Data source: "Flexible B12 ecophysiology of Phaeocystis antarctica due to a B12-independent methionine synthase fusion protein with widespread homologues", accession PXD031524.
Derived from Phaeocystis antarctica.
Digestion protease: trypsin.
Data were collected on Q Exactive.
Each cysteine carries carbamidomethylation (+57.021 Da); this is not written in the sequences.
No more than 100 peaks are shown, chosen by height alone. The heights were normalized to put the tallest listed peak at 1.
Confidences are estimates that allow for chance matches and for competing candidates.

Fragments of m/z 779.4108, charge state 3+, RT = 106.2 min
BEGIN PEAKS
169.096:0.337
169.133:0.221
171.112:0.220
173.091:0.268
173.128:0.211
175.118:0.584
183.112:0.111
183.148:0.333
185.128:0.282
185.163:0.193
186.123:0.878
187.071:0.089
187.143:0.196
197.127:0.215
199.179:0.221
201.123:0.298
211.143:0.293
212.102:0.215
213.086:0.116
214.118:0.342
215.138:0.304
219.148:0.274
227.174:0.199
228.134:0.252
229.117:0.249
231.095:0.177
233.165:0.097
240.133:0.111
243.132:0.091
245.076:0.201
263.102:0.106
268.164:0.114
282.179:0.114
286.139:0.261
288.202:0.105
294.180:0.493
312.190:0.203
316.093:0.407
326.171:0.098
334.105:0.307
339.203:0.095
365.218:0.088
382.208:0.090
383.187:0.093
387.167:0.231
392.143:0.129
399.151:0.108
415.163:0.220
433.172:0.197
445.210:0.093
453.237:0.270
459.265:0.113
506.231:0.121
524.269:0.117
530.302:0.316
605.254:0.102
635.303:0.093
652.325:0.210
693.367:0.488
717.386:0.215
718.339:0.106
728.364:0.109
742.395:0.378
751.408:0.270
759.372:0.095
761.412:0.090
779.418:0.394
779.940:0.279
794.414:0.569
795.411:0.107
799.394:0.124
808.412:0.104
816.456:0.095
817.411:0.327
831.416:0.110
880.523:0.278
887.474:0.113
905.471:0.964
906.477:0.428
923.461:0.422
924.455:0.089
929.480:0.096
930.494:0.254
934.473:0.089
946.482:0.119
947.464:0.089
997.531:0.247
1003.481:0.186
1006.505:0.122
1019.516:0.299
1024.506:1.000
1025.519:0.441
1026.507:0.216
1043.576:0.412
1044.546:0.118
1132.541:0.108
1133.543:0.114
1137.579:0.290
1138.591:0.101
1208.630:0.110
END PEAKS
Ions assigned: {"175.118": "y1", "288.202": "y2", "459.265": "y4", "530.302": "y5", "693.367": "y6", "794.414": "y7", "923.461": "y8", "1024.506": "y9", "1137.579": "y10", "1208.630": "y11", "717.386": "y20+++", "187.071": "b2", "334.105": "b3", "433.172": "b4", "817.411": "b8", "1006.505": "y9-H2O", "751.408": "y14-H2O++", "316.093": "b3-H2O", "415.163": "b4-H2O", "728.364": "b7-H2O", "799.394": "b8-H2O", "282.179": "LAP internal", "294.180": "PLT-H2O internal", "312.190": "PLT internal", "795.411": "y7 iso1", "1138.591": "y10 iso1"}
Likeliest peptide: EGM(ox)VVTLAPLTAITETYANGLR
Confidence: confident
Modified residues: oxidation on M3
Calculated mass: 2335.2093 Da
Explained intensity: 32%
Measured neutral mass: 2335.211 Da
Probably co-isolated: NVFDEIIDEATANPGVQTFEK, 3+, precursor 779.71. Ions: b2 214.118, y4 524.269, b5 605.254, y5 652.325, b6 718.339, y7 808.412, b7 831.416, y8 905.471, y9 1019.516